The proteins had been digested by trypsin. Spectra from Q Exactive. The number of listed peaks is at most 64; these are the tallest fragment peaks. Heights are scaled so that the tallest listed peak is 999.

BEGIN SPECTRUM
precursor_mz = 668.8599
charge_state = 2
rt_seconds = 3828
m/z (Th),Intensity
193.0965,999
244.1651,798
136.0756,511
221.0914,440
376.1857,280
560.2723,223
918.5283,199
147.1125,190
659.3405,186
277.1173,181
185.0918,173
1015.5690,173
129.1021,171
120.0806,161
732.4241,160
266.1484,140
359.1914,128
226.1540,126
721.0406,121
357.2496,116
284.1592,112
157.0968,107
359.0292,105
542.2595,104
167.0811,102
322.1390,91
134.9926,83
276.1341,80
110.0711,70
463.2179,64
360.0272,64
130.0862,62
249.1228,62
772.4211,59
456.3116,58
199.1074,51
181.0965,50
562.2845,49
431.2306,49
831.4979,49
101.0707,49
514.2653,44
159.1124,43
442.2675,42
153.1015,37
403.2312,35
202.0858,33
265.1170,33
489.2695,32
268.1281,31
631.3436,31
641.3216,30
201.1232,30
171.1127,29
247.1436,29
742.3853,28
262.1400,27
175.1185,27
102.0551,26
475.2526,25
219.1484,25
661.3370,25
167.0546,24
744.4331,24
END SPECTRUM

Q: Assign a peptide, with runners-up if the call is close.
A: GYTPSVFEVLPK
Assignment confidence: secure, 99%

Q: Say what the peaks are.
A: 102.0551: Imm-E; 120.0806: Imm-F; 129.1021: y1-H2O; 130.0862: y1-NH3; 136.0756: Imm-Y; 147.1125: y1; 157.0968: int(PS-CO); 167.0811: int(PS-H2O); 171.1127: int(TP-CO); 181.0965: int(TP-H2O); 185.0918: int(PS); 193.0965: a2; 199.1074: int(TP); 219.1484: int(VF-CO); 221.0914: b2; 226.1540: y2-H2O; 244.1651: y2; 247.1436: int(VF); 249.1228: int(FE-CO); 265.1170: int(YT); 266.1484: int(PSV-H2O); 277.1173: int(FE); 284.1592: int(PSV); 322.1390: b3; 357.2496: y3; 376.1857: int(VFE); 431.2306: int(PSVF); 456.3116: y4; 463.2179: int(SVFE); 475.2526: int(VFEV); 489.2695: int(FEVL); 560.2723: int(PSVFE); 631.3436: y11-H2O++; 659.3405: int(PSVFEV); 732.4241: y6; 831.4979: y7; 918.5283: y8; 1015.5690: y9